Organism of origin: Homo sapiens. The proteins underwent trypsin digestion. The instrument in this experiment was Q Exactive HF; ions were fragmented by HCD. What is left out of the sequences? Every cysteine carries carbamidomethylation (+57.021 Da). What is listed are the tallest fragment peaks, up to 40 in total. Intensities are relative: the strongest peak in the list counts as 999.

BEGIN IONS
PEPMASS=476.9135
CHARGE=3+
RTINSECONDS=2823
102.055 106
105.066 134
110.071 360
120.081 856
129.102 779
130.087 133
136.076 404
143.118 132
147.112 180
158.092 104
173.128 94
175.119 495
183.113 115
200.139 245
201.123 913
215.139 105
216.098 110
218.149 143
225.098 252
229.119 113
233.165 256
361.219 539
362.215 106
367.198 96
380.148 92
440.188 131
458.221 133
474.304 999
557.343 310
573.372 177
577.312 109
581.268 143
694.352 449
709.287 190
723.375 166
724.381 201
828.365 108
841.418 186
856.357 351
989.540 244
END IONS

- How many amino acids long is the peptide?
  A total of 13 residues.

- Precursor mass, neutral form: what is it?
  M = (m/z − 1.00728) × 3 = 1427.719 Da.

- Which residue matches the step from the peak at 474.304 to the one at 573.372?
  Taking the difference yields 99.068, in agreement with valine (V), residue mass 99.068.

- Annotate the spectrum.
  imm. H	110.071
imm. F	120.081
y1-NH3	158.092
int(LS-CO)	173.128
y1	175.119
int(LS-H2O)	183.113
int(LS)	201.123
b2	216.098
int(SH)	225.098
y3	361.219
b4	440.188
y4	474.304
y5	573.372
b7	709.287
a8	828.365
b8	856.357
y9	989.540

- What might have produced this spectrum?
  SQSHPGDFVLSVR (0.99)